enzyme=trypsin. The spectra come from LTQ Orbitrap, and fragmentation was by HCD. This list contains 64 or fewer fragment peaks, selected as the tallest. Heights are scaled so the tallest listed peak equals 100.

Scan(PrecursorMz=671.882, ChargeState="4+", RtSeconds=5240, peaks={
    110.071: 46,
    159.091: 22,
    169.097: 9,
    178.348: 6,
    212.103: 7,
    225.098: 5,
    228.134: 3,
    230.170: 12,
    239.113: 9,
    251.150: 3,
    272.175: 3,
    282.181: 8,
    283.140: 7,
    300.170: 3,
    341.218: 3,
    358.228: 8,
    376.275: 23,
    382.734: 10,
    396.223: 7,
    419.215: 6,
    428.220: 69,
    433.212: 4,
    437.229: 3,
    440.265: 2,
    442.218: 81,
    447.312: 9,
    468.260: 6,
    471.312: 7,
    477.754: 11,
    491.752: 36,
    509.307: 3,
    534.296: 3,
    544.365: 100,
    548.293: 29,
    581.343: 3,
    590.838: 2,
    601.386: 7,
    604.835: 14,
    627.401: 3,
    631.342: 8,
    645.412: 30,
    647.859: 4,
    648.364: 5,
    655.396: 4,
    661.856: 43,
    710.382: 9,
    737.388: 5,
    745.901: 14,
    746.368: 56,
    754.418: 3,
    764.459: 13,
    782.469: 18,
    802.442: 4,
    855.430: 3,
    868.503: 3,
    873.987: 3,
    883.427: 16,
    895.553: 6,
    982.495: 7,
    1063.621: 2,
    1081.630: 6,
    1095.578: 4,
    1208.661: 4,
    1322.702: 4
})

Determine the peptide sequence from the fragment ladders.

Since the precursor at m/z 671.882 has charge 4+, its neutral mass is 2683.499 Da.

Reading the y ions from the C-terminus, with water plus a proton (19.018) as the start:
y1 376.275: +357.257 = K(+229.16)
y2 447.312: +71.037 = A
y3 544.365: +97.053 = P
y4 645.412: +101.047 = T
y5 782.469: +137.057 = H
y6 895.553: +113.084 = L/I
y7 1081.630: +186.077 = W
Step from the final y ion to the whole peptide (MH+): 1602.88 = a gap (residues unknown)

b series from the N-terminal end, starting value H+ (1.007):
b1 358.228: +357.221 = Q with the terminal +229.16
b2 471.312: +113.084 = L/I
b3 631.342: +160.030 = C(+57.02)
b4 746.368: +115.026 = D
b5 883.427: +137.059 = H
b6 982.495: +99.068 = V
b7 1095.578: +113.083 = L/I
b8 1208.661: +113.083 = L/I
b9 1322.702: +114.041 = N

From b 1322.702, y 1081.630 and the neutral mass: 281.18 = a gap (residues unknown)

Result: [TMT6plex]-QLC[Carbamidomethyl]DHVLLN[281.18 Da]WLHTPAK[TMT6plex], incomplete where a mass is shown. L = Leu or Ile.

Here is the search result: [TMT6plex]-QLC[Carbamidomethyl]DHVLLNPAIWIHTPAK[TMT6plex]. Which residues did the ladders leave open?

The gap of 281.18 is PAI, calculated 281.174.
Whole peptide: calculated 2683.504 Da, measured 2683.499.

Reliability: 99%
Labelled peaks: 110.071 [H immonium] | 159.091 [W immonium] | 169.097 [PA internal] | 212.103 [NP internal] | 228.134 [LN internal] | 230.170 [cleaved tag] | 239.113 [HT internal] | 251.150 [IH internal] | 272.175 [IW-CO internal] | 282.181 [PAI internal] | 283.140 [NPA internal] | 300.170 [IW internal] | 341.218 [LLN internal] | 358.228 [b1] | 376.275 [y1] | 382.734 [y5-H2O²⁺] | 396.223 [LNPA internal] | 433.212 [b5-H2O²⁺] | 437.229 [WIH internal] | 442.218 [b5²⁺] | 447.312 [y2] | 468.260 [PAIW internal] | 471.312 [b2] | 491.752 [b6²⁺] | 544.365 [y3] | 548.293 [b7²⁺] | 581.343 [PAIWI internal] | 604.835 [b8²⁺] | 627.401 [y4-H2O] | 631.342 [b3] | 645.412 [y4] | 661.856 [b9²⁺] | 710.382 [b10²⁺] | 737.388 [b11-NH3²⁺] | 745.901 [b11²⁺] | 746.368 [b4] | 764.459 [y5-H2O] | 782.469 [y5] | 802.442 [b12²⁺] | 855.430 [a5] | 883.427 [b5] | 895.553 [y6] | 982.495 [b6] | 1063.621 [y7-H2O] | 1081.630 [y7] | 1095.578 [b7] | 1208.661 [b8] | 1322.702 [b9]